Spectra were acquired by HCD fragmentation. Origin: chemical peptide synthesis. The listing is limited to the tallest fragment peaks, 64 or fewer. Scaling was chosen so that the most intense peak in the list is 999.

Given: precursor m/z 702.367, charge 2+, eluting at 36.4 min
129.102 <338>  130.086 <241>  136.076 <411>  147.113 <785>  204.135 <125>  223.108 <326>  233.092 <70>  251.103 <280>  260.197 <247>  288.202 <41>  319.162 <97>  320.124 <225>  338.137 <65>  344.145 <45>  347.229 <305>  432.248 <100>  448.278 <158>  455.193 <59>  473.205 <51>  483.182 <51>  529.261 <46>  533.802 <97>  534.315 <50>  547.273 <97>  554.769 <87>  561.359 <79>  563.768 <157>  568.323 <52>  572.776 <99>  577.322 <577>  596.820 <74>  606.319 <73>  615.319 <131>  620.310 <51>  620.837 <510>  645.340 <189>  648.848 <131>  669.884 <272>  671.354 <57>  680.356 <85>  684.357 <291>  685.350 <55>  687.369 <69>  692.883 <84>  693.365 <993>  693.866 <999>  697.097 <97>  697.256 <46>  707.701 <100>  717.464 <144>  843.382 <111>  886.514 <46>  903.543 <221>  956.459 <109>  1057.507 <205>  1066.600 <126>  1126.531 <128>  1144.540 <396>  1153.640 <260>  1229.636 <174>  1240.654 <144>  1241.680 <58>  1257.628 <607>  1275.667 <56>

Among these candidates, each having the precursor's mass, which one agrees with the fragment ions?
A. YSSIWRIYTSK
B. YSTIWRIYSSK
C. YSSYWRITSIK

C, sequence YSSYWRITSIK.

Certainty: firm, 99%
Marked peaks:
* 129.102 = y1-H2O
* 130.086 = y1-NH3
* 136.076 = immonium Y
* 147.113 = y1
* 223.108 = a2
* 233.092 = b2-H2O
* 251.103 = b2
* 260.197 = y2
* 320.124 = b3-H2O
* 338.137 = b3
* 347.229 = y3
* 448.278 = y4
* 483.182 = b4-H2O
* 529.261 = b8²⁺
* 533.802 = y8²⁺
* 561.359 = y5
* 563.768 = b9-H2O²⁺
* 568.323 = y9-H2O²⁺
* 572.776 = b9²⁺
* 577.322 = y9²⁺
* 620.310 = b10-H2O²⁺
* 620.837 = y10²⁺
* 693.365 = prec-H2O²⁺
* 693.866 = prec-NH3²⁺
* 717.464 = y6
* 843.382 = b6
* 886.514 = y7-NH3
* 903.543 = y7
* 956.459 = b7
* 1057.507 = b8
* 1066.600 = y8
* 1126.531 = b9-H2O
* 1144.540 = b9
* 1153.640 = y9
* 1229.636 = a10
* 1240.654 = y10
* 1257.628 = b10